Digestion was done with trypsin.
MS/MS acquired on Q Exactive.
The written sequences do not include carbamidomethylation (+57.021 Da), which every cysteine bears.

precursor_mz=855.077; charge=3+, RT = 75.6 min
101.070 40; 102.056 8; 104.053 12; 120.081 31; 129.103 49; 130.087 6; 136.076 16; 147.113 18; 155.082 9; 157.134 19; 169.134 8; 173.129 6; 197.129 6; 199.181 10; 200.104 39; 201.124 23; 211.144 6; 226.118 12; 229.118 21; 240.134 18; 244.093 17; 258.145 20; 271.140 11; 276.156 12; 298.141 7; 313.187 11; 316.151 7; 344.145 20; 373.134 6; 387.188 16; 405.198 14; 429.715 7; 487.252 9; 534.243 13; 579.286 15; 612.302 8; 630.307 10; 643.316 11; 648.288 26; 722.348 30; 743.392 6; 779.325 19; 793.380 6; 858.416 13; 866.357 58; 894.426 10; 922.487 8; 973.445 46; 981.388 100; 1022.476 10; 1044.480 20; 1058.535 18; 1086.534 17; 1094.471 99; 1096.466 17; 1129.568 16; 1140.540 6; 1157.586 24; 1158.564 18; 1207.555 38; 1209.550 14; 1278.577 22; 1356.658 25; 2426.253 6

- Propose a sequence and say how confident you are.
  DKEKEIDDLAQAIIDSMNEEEK 99%

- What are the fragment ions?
  y1	147.113
y2	276.156
y3	405.198
y4	534.243
y5	648.288
y6	779.325
y7	866.357
y8	981.388
y9	1094.471
y10	1207.555
y11	1278.577
b5	630.307
b6	743.392
b7	858.416
b7^2+	429.715
b8	973.445
b9	1086.534
b10	1157.586
b10^2+	579.286
b11^2+	643.316
b12	1356.658
y1-H2O	129.103
y1-NH3	130.087
y2-H2O	258.145
y3-H2O	387.188
b2-H2O	226.118
b5-H2O	612.302
b10-NH3	1140.540
a9	1058.535
a10	1129.568
internal-AQ	200.104
internal-ID-CO	201.124
internal-ID	229.118
internal-NE	244.093
internal-AQA	271.140
internal-IDS-H2O	298.141
internal-LAQ	313.187
internal-IDS	316.151
internal-IDD	344.145
internal-NEE	373.134
Q immonium	101.070
E immonium	102.056
M immonium	104.053

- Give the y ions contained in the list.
  y1, y2, y3, y4, y5, y6, y7, y8, y9, y10 and y11.

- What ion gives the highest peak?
  m/z 981.388 is y8: the last 8 residues (DSMNEEEK), charge 1+.

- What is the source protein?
  FprA family A-type flavoprotein (FUT82_13570, A0A0B7GWN0, Treponema phagedenis), residues 386 to 407.

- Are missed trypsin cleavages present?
  Missed sites: 2, after K2 and K4.